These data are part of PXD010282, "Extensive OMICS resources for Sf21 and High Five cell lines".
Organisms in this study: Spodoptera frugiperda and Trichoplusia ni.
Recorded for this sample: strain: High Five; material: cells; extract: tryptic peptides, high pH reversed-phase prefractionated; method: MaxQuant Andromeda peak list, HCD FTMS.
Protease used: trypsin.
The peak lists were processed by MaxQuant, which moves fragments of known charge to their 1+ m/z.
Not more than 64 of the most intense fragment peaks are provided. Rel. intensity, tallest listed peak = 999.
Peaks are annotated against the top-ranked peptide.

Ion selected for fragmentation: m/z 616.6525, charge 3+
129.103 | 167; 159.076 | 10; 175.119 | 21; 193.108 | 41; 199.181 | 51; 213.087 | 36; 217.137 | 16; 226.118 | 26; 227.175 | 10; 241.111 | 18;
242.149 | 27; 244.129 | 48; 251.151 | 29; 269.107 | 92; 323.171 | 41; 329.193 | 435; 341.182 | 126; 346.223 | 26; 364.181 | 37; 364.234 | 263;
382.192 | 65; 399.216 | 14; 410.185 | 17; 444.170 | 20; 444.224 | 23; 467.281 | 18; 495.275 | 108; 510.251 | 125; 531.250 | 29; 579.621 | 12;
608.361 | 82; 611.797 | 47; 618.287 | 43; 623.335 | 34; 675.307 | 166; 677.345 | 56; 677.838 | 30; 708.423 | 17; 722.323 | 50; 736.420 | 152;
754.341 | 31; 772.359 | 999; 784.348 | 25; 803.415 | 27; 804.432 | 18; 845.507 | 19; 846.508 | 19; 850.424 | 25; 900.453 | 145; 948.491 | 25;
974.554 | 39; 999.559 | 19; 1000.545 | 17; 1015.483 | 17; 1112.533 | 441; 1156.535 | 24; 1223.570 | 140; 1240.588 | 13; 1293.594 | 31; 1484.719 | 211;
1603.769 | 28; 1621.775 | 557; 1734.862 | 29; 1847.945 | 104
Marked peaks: y9 at 1240.588 | y10^2+ +L at 677.345 | y11 +M at 1484.719 | y12 +H at 1621.775 | y13 +L at 1734.862 | b2 +LL at 227.175 | b3 +H at 364.234 | b4 +M at 495.275 | b5 +L at 608.361 | y1-18 at 129.103 | y9-17 at 1223.570 | y9-18^2+ at 611.797 | y12-18 at 1603.769 | b3-18 at 346.223 | a2 at 199.181 | a4 at 467.281 | p at 1847.945 | int LHM at 382.192
Sequences that fit:
1) LLHMLC[Carbamidomethyl]TKFC[Carbamidomethyl]HLFK [90%]
Elemental formula: C85H134N22O18S3
Source protein: Uncharacterized protein LOC113497327 (LOC113497327, A0A7E5VWD0)
Location: 440-453
Taxon: Trichoplusia ni
Residues whose order the peaks leave open: C6-K14